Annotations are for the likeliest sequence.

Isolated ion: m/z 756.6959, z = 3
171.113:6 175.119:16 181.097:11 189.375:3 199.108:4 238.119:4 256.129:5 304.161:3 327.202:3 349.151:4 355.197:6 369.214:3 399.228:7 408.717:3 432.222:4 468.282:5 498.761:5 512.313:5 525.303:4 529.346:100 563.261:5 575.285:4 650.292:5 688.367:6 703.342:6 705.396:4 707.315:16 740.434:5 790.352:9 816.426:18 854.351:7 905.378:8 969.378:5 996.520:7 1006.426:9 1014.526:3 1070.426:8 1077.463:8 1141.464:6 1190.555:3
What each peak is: 175.119 y1 | 304.161 y2 | 432.222 y3 | 563.261 y4 | 650.292 y5 | 707.315 y6 | 854.351 y7 | 969.378 y8 | 1070.426 y9 | 1141.464 y10 | 369.214 b4 | 468.282 b5 | 525.303 b6 | 688.367 b7 | 816.426 b8 | 1014.526 b10 | 790.352 y7-CH4SO | 905.378 y8-CH4SO | 1006.426 y9-CH4SO | 1077.463 y10-CH4SO | 1190.555 y11-CH4SO | 996.520 b10-H2O | 238.119 internal PSA-H2O | 256.129 internal PSA | 349.151 internal GYQ | 355.197 internal PSAV | 575.285 internal PSAVGY
Proposed sequence: IPSAVGYQPTLATDM(+15.99)GSMQER, probability 0.99
PTMs: oxidation on M15 | Theoretical neutral mass: 2267.0562 Da | Precursor error: +4.3 ppm | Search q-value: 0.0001 | Protein match: ATP synthase subunit beta, mitochondrial (atp-2, P46561) | Location: 334-354 | Organism: Caenorhabditis elegans | Measured neutral mass: 2267.066 Da

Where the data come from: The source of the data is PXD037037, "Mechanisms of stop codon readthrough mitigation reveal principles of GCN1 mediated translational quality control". The study covers Caenorhabditis elegans and Homo sapiens. Proteolysis: trypsin. Acquisition details: instrument Q Exactive HF, fragmentation HCD.